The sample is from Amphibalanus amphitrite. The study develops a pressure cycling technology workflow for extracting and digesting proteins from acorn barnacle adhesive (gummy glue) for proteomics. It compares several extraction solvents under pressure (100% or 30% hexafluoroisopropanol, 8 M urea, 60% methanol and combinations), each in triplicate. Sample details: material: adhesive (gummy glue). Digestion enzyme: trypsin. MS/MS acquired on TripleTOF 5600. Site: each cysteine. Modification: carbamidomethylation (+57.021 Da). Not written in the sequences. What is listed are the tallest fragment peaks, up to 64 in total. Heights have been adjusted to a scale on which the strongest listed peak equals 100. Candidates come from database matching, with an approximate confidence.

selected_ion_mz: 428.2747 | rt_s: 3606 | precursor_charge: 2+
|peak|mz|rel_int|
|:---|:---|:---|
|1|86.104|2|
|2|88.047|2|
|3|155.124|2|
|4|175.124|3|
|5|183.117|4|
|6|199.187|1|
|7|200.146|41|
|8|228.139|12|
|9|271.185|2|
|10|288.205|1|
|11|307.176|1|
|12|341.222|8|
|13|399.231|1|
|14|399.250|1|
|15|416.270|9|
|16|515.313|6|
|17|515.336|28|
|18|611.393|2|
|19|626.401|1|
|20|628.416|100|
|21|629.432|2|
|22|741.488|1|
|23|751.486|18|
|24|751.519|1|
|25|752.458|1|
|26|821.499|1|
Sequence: NILVQIR (0.99)
Modified residues: none
Formula: C38H70N12O10
Calculated monoisotopic mass: 854.5338 Da
Precursor mass error: +1.2 ppm
Matched intensity: 82%
Bonds covered: 6 of 6
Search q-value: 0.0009
Order not fixed by the main ion series: none
Annotation:
- 628.416: y5
- 200.146: a2
- 515.336: y4
- 228.139: b2
- 416.270: y3
- 341.222: b3
- 175.124: y1
- 611.393: y5-NH3
- 271.185: y2-NH3
- 288.205: y2
- 399.231: y3-NH3
- 741.488: y6